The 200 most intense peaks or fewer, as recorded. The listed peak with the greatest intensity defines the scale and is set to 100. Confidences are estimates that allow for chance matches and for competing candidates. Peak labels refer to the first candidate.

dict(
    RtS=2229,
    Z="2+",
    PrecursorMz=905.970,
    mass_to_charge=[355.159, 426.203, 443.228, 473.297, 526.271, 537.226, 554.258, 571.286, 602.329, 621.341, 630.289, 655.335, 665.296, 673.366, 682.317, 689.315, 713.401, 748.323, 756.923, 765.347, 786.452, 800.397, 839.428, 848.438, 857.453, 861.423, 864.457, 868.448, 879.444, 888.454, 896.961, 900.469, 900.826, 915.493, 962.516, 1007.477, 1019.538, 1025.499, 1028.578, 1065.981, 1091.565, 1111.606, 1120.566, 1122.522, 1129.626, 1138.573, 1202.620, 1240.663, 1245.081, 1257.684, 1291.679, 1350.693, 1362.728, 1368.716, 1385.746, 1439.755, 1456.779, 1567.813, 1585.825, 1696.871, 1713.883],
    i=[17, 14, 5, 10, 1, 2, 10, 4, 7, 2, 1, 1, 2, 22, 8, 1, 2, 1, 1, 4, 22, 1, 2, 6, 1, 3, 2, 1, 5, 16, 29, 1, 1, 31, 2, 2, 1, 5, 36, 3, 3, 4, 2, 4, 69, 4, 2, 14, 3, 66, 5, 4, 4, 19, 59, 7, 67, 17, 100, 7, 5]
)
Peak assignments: y5 at 602.329 | y6 +A at 673.366 | y7 +I at 786.452 | y8 +E at 915.493 | y9 +L at 1028.578 | y10 +T at 1129.626 | y11 +Q at 1257.684 | y12 +Q at 1385.746 | y13 +A at 1456.779 | y14 +E at 1585.825 | y15 +Q at 1713.883 | y15^2+ at 857.453 | b3 +PQE at 355.159 | b4 +A at 426.203 | b5 +Q at 554.258 | b6 +Q at 682.317 | b9 +TLE at 1025.499 | b10 +I at 1138.573 | y10-18 at 1111.606 | y11-17 at 1240.663 | y12-17 at 1368.716 | y13-17 at 1439.755 | y14-18 at 1567.813 | y15-17 at 1696.871 | y15-18^2+ at 848.438 | b6-17 at 665.296 | b9-18 at 1007.477 | b10-18 at 1120.566 | p-18^2+ at 896.961
ID: PQEAQQTLEIAEANLR (0.99)
PTMs: none | Formula: C76H127N23O28 | Calculated mass: 1809.9221 Da | Explained intensity: 87% | Protein: ATP synthase epsilon chain, chloroplastic (atpE, P09468) | Species: Arabidopsis thaliana | Peptide ends: one end was not made by the enzyme | Order not fixed by the main ion series: E12-R16

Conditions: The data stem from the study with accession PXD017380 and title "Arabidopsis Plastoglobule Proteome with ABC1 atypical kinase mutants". Organism(s): Arabidopsis thaliana. Sample conditions: strain: Col-0; time: 2.5 weeks growth; medium: soil, 16 hour photoperiod. Digestion of the proteins employed trypsin. Data were collected on Q Exactive.